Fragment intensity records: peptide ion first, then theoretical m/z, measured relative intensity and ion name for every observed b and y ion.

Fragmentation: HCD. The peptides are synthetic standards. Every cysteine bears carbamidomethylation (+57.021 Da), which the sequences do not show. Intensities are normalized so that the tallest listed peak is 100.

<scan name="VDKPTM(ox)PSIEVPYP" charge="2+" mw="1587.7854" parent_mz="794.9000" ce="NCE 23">
<mz_array>1213.613 376.187 737.368 1473.729 116.071 1114.545 688.333 901.467 475.255 655.837 607.310 985.502</mz_array>
<intensity_array>100 67 36 28 24 17 17 14 11 8 7 7</intensity_array>
<label>"b11" "y3" "b13^2+" "b13" "y1" "b10" "b6" "y8" "y4" "b12^2+" "b11^2+" "b9"</label>
</scan>

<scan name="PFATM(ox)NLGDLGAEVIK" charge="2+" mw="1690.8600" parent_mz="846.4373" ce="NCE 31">
<mz_array>245.128 901.499 316.166 260.197 147.113 729.451 1128.626 616.366 359.265 1014.583 417.213 963.424 1376.709 791.376 1447.746 1275.661 488.308 844.477 1432.678 1333.609 564.249 559.345 678.292 724.377 1133.530</mz_array>
<intensity_array>100 99 75 52 49 41 36 31 29 28 26 26 23 21 20 17 13 12 10 10 10 10 9 7 5</intensity_array>
<label>"b2" "y9" "b3" "y2" "y1" "y7" "y11" "y6" "y3" "y10" "b4" "b9" "y13" "b7" "y14" "y12" "y4" "y8" "b14" "b13" "b5" "y5" "b6" "y14^2+" "b11"</label>
</scan>

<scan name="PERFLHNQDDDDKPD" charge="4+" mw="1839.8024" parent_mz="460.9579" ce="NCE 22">
<mz_array>379.853 418.195 589.246 456.537 341.510 474.219 231.098 626.789 511.762 390.711 704.273 569.275 134.045 447.733 819.300 359.193</mz_array>
<intensity_array>100 83 54 45 34 31 29 28 25 23 23 22 22 21 16 9</intensity_array>
<label>"b9^3+" "b10^3+" "y5" "b11^3+" "b8^3+" "y4" "y2" "b10^2+" "b8^2+" "b6^2+" "y6" "b9^2+" "y1" "b7^2+" "y7" "y3"</label>
</scan>

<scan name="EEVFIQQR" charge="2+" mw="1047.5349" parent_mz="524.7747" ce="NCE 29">
<mz_array>691.389 544.320 431.236 790.457 259.092 303.178 358.161 175.119 346.198 395.732 505.229 919.500 272.664</mz_array>
<intensity_array>100 72 69 44 40 15 10 9 6 2 2 2 2</intensity_array>
<label>"y5" "y4" "y3" "y6" "b2" "y2" "b3" "y1" "y5^2+" "y6^2+" "b4" "y7" "y4^2+"</label>
</scan>

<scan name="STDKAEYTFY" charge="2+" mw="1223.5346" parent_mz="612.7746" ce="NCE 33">
<mz_array>182.081 329.150 632.289 896.400 795.352 503.246 189.087 432.209 1043.468 448.703 1036.462 304.114 569.259 921.435</mz_array>
<intensity_array>100 55 37 33 24 19 12 8 7 4 4 3 3 2</intensity_array>
<label>"y1" "y2" "b6" "b8" "b7" "b5" "b2" "b4" "b9" "b8^2+" "y8" "b3" "y9^2+" "y7"</label>
</scan>

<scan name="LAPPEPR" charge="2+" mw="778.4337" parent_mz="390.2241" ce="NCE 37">
<mz_array>272.172 498.267 595.320 249.637 298.164 175.119 185.128 401.214 666.357</mz_array>
<intensity_array>100 94 27 20 14 11 6 6 2</intensity_array>
<label>"y2" "y4" "y5" "y4^2+" "y5^2+" "y1" "b2" "y3" "y6"</label>
</scan>

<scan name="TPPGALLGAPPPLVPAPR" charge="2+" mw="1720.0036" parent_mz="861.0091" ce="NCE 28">
<mz_array>943.572 778.446 1071.631 810.485 650.387 1184.715 440.262 1522.910 1014.609 537.303 199.108 707.409 761.959 424.219 846.520 1297.799 1281.757 472.290 539.330 875.499 353.182 1425.858 296.160 1368.836 749.467 272.172 1182.688 175.119 649.403</mz_array>
<intensity_array>100 44 42 29 18 17 12 11 11 11 10 6 6 6 6 5 3 2 2 2 2 1 1 1 1 1 1 1 1</intensity_array>
<label>"y9" "b9" "y11" "y17^2+" "b7" "y12" "y4" "y16" "y10" "b6" "b2" "b8" "y16^2+" "b5" "y8" "y13" "b14" "y9^2+" "y5" "b10" "b4" "y15" "b3" "y14" "y7" "y2" "b13" "y1" "y13^2+"</label>
</scan>

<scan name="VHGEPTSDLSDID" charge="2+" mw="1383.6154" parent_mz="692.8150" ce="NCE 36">
<mz_array>823.358 423.199 1138.501 237.135 247.129 294.156 936.442 621.299 412.183 708.331 311.153 1023.474 520.251 134.045 512.241 468.725 354.669 362.156 449.188 626.296 962.431 643.281</mz_array>
<intensity_array>100 76 47 45 26 16 15 14 12 10 9 5 4 3 3 2 1 1 1 1 1 1</intensity_array>
<label>"b8" "b4" "b11" "b2" "y2" "b3" "b9" "b6" "b8^2+" "b7" "b6^2+" "b10" "b5" "y1" "b10^2+" "b9^2+" "b7^2+" "y3" "y4" "b12^2+" "y9" "y12^2+"</label>
</scan>

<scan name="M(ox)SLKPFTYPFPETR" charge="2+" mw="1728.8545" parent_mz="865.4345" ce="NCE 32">
<mz_array>1254.615 235.075 348.159 746.383 1010.494 909.446 691.859 276.167 1157.563 1382.710 175.119 502.262 627.811 649.330 748.401</mz_array>
<intensity_array>100 24 21 12 8 8 7 7 6 5 4 4 3 1 1</intensity_array>
<label>"y10" "b2" "b3" "y6" "y8" "y7" "y11^2+" "y2" "y9" "y11" "y1" "y4" "y10^2+" "y5" "y12^2+"</label>
</scan>

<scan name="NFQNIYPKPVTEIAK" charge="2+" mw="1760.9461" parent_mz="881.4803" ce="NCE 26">
<mz_array>982.593 1145.656 617.304 750.925 504.220 757.445 390.177 218.150 780.367 1372.783 1258.741 686.895 824.459 147.113 331.234 262.119 1544.811 716.367 885.540 1431.727 561.324 1615.848 808.428 1201.636 772.909 1500.842 460.277 573.332 503.261</mz_array>
<intensity_array>100 81 59 38 38 25 24 22 19 15 14 11 11 10 10 10 9 7 7 7 6 4 4 3 2 2 2 1 1</intensity_array>
<label>"y9" "y10" "b5" "y13^2+" "b4" "y7" "b3" "y2" "b6" "y12" "y11" "y12^2+" "y14^2+" "y1" "y3" "b2" "b13" "b12^2+" "y8" "b12" "y5" "b14" "b14^2+" "b10" "b13^2+" "y13" "y4" "y10^2+" "b8^2+"</label>
</scan>

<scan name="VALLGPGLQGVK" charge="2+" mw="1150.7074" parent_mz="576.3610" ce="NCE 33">
<mz_array>755.441 868.525 698.420 284.197 171.113 981.609 349.713 431.261 1052.646 601.367 378.224 303.203 147.113 544.345 434.766 397.281 454.302 491.308 246.181 906.541</mz_array>
<intensity_array>100 41 41 40 40 12 8 7 5 5 5 5 3 3 2 2 1 1 1 1</intensity_array>
<label>"y8" "y9" "y7" "b3" "b2" "y10" "y7^2+" "y4" "y11" "y6" "y8^2+" "y3" "y1" "y5" "y9^2+" "b4" "b5" "y10^2+" "y2" "b10"</label>
</scan>

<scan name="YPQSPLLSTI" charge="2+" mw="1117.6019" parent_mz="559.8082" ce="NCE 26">
<mz_array>233.150 132.102 799.435 686.351 886.467 987.515 320.182</mz_array>
<intensity_array>100 93 64 44 22 17 16</intensity_array>
<label>"y2" "y1" "b7" "b6" "b8" "b9" "y3"</label>
</scan>